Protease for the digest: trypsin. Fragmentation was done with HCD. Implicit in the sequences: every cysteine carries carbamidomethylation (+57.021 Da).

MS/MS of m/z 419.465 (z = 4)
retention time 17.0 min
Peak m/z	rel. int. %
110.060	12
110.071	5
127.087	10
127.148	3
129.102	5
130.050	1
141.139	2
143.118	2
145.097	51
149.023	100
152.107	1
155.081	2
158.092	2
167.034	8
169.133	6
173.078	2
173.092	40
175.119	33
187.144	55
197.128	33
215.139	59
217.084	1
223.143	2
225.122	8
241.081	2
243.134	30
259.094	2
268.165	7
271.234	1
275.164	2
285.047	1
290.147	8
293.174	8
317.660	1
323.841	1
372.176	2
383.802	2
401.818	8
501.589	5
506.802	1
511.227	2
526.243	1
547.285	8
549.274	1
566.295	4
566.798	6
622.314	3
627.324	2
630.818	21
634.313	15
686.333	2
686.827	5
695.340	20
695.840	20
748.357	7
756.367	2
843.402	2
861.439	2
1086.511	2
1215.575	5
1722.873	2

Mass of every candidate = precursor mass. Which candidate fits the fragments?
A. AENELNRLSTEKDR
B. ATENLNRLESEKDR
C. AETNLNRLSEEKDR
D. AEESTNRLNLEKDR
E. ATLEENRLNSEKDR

E. Ion matches (b and y): 3 for A, 7 for B, 3 for C, 3 for D and 12 for E.

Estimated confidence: secure, 99%
Fragment assignments: a2 (145.097), b2 (173.092), y1 (175.119), y10++ (630.818), y11++ iso1 (695.840), y11++ (695.340), y5 (634.313), y4 (547.285), y2 (290.147), y6 (748.357), b3-H2O (268.165), y9++ iso1 (566.798), y12+++ (501.589), y11-NH3++ (686.827), y9++ (566.295), b2-H2O (155.081), y7 (861.439), y11-H2O++ (686.333), internal LEE (372.176), y1-NH3 (158.092), y5++ (317.660)